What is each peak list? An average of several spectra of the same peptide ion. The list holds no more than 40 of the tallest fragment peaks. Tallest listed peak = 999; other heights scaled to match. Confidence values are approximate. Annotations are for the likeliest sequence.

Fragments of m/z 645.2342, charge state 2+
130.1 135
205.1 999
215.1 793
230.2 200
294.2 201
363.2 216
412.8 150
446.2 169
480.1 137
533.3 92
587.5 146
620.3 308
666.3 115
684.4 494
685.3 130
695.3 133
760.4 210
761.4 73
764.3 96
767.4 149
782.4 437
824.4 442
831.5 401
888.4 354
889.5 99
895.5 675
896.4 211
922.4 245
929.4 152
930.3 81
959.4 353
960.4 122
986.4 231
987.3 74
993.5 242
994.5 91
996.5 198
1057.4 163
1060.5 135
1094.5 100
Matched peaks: y2 at 294.2; y5 at 695.3; y6 at 782.4; y7 at 929.4; y8 at 986.4; y9 at 1057.4; b9 at 996.5; y1-NH3 at 130.1; y3-H3PO4 at 363.2; y6-H3PO4 at 684.4; y6-H2O at 764.3; y7-H3PO4 at 831.5; y8-H3PO4 at 888.4; y9-H3PO4 at 959.4; y10-H3PO4 at 1060.5; b2-H2O at 215.1; a2 at 205.1; y6-H3PO4+i at 685.3; y8-H3PO4+i at 889.5; y7+i at 930.3; y9-H3PO4+i at 960.4; y8+i at 987.3
Plausible peptides:
- MTAGM(+15.99)SSM(+15.99)S(+79.97)FK - 0.90
- MTAGM(+15.99)SS(+79.97)M(+15.99)SFK - 0.05
The fragments leave the site open.
Elemental formula: C48H81N12O21PS3
Explained intensity: 61%
Order not fixed by the main ion series: M1-T2, S7-S9, F10-K11

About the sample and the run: In terms of species, the sample is from Zea mays. These are HCD spectra. Low-resolution MS/MS; allow 0.5 m/z on fragment masses.